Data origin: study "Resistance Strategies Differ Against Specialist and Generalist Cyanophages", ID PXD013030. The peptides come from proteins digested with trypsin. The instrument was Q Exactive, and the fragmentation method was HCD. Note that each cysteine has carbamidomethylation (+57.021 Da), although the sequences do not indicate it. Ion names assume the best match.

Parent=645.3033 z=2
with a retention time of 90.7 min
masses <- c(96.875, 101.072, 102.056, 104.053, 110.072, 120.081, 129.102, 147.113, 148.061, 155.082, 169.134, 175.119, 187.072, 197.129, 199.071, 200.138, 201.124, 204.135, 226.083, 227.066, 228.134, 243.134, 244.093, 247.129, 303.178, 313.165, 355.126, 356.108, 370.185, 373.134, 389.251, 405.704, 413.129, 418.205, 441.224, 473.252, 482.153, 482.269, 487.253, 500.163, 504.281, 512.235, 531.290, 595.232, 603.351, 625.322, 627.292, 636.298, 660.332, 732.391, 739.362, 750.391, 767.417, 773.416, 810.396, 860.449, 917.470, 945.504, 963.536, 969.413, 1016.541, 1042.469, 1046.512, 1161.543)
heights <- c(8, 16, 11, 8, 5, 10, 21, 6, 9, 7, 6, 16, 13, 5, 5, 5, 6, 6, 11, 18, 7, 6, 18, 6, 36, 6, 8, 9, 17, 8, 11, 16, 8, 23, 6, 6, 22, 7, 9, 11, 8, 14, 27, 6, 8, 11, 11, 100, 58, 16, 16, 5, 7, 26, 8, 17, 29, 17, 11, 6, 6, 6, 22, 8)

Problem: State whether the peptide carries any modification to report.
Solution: No reportable modification.

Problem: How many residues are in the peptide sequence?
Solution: It has 12 residues.

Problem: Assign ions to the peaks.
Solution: 175.119 (y1+ +R); 303.178 (y3+ +GA); 418.205 (y4+ +D); 531.290 (y5+ +L); 660.332 (y6+ +E); 773.416 (y7+ +I); 860.449 (y8+ +S); 917.470 (y9+ +G); 1046.512 (y10+ +E); 1161.543 (y11+ +D); 244.093 (b2+ +QD); 373.134 (b3+ +E); 226.083 (b2-H2O+); 227.066 (b2-NH3+); 355.126 (b3-H2O+); 356.108 (b3-NH3+); 413.129 (b4-NH3+); 500.163 (b5-NH3+); 969.413 (b9-H2O+); 101.072 (a1+); 636.298 (p-H2O++); 187.072 (int EG); 201.124 (int SI); 243.134 (int IE); 102.056 (Imm-E)

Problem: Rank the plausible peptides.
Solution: QDEGSIELDGAR
Estimated confidence: 99%